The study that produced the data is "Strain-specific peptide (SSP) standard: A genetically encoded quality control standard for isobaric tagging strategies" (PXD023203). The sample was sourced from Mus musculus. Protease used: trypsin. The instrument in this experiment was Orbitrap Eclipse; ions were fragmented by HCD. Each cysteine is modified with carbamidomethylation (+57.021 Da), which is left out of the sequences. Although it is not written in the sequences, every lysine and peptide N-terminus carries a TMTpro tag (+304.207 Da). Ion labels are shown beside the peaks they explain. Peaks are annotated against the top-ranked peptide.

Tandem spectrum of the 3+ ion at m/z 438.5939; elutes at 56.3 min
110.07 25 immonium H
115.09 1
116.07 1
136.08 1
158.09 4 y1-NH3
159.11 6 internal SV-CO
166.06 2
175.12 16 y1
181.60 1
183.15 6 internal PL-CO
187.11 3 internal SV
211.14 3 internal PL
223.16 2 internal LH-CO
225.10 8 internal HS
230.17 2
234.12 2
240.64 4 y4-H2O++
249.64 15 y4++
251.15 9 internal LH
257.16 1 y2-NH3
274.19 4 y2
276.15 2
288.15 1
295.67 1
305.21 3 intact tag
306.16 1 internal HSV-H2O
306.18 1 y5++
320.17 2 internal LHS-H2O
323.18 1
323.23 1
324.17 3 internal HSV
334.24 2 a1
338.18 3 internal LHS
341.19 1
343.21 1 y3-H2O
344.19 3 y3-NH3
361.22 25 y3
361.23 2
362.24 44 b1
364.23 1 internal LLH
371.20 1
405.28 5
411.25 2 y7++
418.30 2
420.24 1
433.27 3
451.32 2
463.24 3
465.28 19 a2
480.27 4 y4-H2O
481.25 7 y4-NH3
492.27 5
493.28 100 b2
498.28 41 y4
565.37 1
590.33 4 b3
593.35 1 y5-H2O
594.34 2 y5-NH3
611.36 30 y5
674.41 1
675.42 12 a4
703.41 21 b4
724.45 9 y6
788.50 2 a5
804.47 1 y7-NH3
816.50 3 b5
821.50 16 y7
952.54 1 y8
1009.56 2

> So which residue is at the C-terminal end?
Arginine, symbol R.

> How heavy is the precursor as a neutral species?
Neutral mass = 3 × (m/z − 1.00728) = 1312.760 Da.

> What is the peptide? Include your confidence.
GMPLLHSVR, confident, 99%